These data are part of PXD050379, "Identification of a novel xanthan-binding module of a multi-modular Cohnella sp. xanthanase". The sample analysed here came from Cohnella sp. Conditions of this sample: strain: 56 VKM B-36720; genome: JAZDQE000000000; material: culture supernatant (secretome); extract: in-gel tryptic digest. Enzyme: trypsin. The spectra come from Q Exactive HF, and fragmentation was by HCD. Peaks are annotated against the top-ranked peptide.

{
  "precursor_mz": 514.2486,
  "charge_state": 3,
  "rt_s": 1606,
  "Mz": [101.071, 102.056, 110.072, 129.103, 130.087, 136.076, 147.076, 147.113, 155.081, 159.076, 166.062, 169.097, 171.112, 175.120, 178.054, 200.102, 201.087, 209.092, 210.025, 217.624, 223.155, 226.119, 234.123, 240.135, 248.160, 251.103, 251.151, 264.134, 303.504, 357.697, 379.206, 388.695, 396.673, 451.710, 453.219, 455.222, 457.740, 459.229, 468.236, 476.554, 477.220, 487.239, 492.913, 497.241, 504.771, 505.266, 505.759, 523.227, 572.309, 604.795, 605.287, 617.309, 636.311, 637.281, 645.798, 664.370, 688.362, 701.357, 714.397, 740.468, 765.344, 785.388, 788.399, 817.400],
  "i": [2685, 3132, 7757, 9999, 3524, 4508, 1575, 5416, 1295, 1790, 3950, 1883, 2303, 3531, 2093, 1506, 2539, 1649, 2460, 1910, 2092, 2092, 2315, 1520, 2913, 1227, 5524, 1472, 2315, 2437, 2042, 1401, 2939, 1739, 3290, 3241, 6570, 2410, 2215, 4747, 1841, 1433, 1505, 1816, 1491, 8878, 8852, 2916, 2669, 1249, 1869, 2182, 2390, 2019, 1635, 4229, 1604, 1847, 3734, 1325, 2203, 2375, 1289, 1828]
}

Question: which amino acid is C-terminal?
The residue is arginine (R).

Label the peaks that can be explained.
ion	m/z
Imm-Q	101.071
Imm-E	102.056
Imm-H	110.072
Imm-Y	136.076
y1	175.120
a2	223.155
b2	251.151
b3	379.206
b6++	388.695
y8++	451.710
b7++	453.219
y5-CH4SO	459.229
y12+++	476.554
p-CH4SO+++	492.913
y5	523.227
y6	636.311
y11-NH3++	637.281
y11++	645.798
y7-CH4SO	701.357
y7	765.344

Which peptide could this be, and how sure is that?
{"IHQYPHELSGGM[+15.9949]R": "99%"}